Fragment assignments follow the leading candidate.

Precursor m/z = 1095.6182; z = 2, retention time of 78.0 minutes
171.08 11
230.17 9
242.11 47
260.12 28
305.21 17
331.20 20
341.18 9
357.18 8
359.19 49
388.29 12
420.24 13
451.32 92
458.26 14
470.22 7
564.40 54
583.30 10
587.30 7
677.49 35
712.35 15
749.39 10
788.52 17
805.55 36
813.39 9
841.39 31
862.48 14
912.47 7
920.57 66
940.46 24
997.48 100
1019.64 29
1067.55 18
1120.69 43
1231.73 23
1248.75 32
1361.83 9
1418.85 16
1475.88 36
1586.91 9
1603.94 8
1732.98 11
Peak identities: b2-H2O = 171.08 | b3-H2O = 242.11 | b3 = 260.12 | tag ion = 305.21 | a4 = 331.20 | b4-H2O = 341.18 | internal VEQ = 357.18 | b4 = 359.19 | y1 = 451.32 | b5 = 458.26 | y2 = 564.40 | b6 = 587.30 | y3 = 677.49 | y4-NH3 = 788.52 | y4 = 805.55 | y5 = 920.57 | y6 = 1019.64 | y7 = 1120.69 | y8-NH3 = 1231.73 | y8 = 1248.75 | y9 = 1361.83 | y10 = 1418.85 | y11 = 1475.88 | y12-NH3 = 1586.91 | y12 = 1603.94 | y13 = 1732.98
Likeliest peptide: STAVVEQGGIQTVDQLIK(tmtpro) (99%)
PTMs: a TMTpro tag on K18
Calculated mass: 2189.2228 Da
Matched intensity: 72%
Bond coverage: 15 of 17
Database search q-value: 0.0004
Source protein: Programmed cell death 6-interacting protein (Pdcd6ip, Q9QZA2)
Observed mass: 2189.222 Da
Residues the ladder does not order: S1-A3

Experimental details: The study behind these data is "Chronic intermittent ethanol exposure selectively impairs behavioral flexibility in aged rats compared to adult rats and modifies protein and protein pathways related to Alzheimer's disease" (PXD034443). This sample is of Rattus norvegicus origin. Recorded for this sample: material: hippocampus; time: young adult (8 weeks old at start); tmt mix: ethanol gavage and water gavage rats; fraction: 17. Cleaved with trypsin. The measurements were made on Q Exactive HF.